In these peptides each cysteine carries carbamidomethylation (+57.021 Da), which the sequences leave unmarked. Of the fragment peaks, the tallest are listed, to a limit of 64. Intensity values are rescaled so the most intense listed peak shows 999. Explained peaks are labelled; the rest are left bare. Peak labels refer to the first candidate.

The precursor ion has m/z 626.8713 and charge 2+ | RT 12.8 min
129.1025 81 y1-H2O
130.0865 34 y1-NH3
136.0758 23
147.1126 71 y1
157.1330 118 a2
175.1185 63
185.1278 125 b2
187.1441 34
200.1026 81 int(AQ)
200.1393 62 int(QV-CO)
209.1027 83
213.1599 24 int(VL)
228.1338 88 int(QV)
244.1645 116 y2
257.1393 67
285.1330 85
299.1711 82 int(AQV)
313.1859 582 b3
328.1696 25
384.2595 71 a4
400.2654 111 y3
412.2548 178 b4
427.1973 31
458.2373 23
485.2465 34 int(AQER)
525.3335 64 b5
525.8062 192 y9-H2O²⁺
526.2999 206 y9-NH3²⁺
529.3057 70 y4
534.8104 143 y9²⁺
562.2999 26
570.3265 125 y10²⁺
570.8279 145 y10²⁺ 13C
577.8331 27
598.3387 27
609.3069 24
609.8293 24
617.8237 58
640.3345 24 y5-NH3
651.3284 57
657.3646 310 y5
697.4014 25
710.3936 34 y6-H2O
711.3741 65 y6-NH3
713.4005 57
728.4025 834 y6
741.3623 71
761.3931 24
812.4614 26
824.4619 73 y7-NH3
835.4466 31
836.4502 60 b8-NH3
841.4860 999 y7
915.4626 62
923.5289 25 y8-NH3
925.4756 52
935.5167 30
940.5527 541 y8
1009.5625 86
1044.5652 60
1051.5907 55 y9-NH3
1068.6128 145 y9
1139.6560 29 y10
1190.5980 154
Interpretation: LAQVLAQERPK
Probability: 99%
Not ruled out: none close
Molecular formula: C55H97N17O16
Cleavages seen: 10 of 10
Species: Homo sapiens
Precursor neutral mass: 1251.728 Da
Stretches of unproven order: none

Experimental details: Material from Homo sapiens was analysed. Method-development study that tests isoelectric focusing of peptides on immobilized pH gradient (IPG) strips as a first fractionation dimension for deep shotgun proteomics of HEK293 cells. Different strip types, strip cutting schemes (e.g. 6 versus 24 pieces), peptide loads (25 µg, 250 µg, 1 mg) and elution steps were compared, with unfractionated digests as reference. Recorded for this sample: run type: fraction series; strain: HEK293; material: cells; fraction: 22. Peptide fragmentation: HCD.